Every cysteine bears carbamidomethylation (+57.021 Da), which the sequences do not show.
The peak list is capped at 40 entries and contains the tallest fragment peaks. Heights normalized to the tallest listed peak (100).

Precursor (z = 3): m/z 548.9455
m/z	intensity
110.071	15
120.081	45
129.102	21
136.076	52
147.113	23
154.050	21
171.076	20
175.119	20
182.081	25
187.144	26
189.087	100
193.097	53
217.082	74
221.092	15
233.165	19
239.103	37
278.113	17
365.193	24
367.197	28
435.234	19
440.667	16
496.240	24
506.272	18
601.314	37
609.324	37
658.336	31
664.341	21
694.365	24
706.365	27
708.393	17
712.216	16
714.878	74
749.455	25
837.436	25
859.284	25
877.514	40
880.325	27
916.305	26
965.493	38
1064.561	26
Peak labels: 110.071 immonium H, 129.102 y_1-H2O, 136.076 immonium Y, 147.113 y_1, 189.087 a_2, 193.097 GY-CO internal, 217.082 b_2, 221.092 GY internal, 365.193 LNH internal, 367.197 y_3, 496.240 y_4, 601.314 y_10++, 609.324 y_5, 658.336 y_11++, 706.365 y_12-NH3++, 708.393 y_6, 714.878 y_12++, 837.436 y_7, 965.493 y_8, 1064.561 y_9
Interpretation: SELNHVQEVLEGYK, 0.99
Modifications: none
Theoretical neutral mass: 1643.8155 Da
Explained intensity: 60%
Bond coverage: 11 of 13
Neutral mass: 1643.815 Da

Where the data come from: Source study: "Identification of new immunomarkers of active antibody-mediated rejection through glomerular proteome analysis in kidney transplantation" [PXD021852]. Organism(s): Homo sapiens. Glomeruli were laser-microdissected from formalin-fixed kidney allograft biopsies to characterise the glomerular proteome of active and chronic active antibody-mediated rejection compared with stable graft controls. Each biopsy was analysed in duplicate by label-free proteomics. Recorded for this sample: material: laser-microdissected glomeruli from FFPE kidney allograft biopsy. Proteolytic enzyme: trypsin. The mass spectrometer was Orbitrap Fusion Lumos.